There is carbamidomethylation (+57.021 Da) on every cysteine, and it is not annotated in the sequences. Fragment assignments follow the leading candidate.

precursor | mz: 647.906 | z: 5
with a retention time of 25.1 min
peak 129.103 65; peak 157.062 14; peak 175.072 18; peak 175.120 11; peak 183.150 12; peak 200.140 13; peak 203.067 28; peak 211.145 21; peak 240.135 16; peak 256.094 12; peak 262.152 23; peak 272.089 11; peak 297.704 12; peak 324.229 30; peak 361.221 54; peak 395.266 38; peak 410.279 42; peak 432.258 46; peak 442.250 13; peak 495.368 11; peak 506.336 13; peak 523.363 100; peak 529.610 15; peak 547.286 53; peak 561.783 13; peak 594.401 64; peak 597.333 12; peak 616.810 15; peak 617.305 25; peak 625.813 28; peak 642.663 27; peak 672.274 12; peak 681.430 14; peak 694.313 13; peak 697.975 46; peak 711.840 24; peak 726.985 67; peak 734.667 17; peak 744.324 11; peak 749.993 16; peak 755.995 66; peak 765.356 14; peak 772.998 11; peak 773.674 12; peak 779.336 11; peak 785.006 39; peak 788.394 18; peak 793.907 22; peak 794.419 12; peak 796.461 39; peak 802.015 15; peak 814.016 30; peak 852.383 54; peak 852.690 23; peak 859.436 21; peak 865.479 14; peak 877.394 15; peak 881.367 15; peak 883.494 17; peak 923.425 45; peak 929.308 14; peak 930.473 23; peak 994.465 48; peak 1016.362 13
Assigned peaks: y(1) = 175.120, y(2) = 262.152, y(3) = 361.221, y(4) = 432.258, y(5) = 547.286, y(6) = 694.313, y(7) = 765.356, y(8) = 852.383, y(9) = 923.425, y(10) = 994.465, y(11)^2+ = 561.783, y(12)^2+ = 625.813, y(14)^2+ = 711.840, y(17)^2+ = 877.394, y(21)^3+ = 697.975, y(22)^3+ = 726.985, y(23)^3+ = 755.995, y(24)^3+ = 785.006, y(25)^3+ = 814.016, y(27)^3+ = 881.367, b(2) = 200.140, b(4) = 410.279, b(5) = 523.363, b(6) = 594.401, b(6)^2+ = 297.704, b(7) = 681.430, b(8) = 796.461, b(9) = 883.494, b(9)^2+ = 442.250, y(8)-CH4SO = 788.394, y(10)-CH4SO = 930.473, y(12)-H2O^2+ = 616.810, y(12)-NH3^2+ = 617.305, b(5)-NH3 = 506.336, b(9)-H2O = 865.479, a(5) = 495.368, int(SS-H2O) = 157.062, int(SS) = 175.072, int(PL-CO) = 183.150, int(SD) = 203.067, int(PL) = 211.145, int(PLL) = 324.229, int(APLL) = 395.266
Match: KAPLLASDSSSSGGSHSEDGDQKAASAM[Oxidation]DAVSR
Probability: 99%
Formula: C128H211N41O55S
Share of listed intensity explained: 78%
Organism: Homo sapiens
Order not shown by the fragments: K1-A2, P3-L4, G13-H16, S17-D19, G20-D21

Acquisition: Sample source (organism): Homo sapiens. The digest was prepared with trypsin. How were the ions fragmented? By HCD.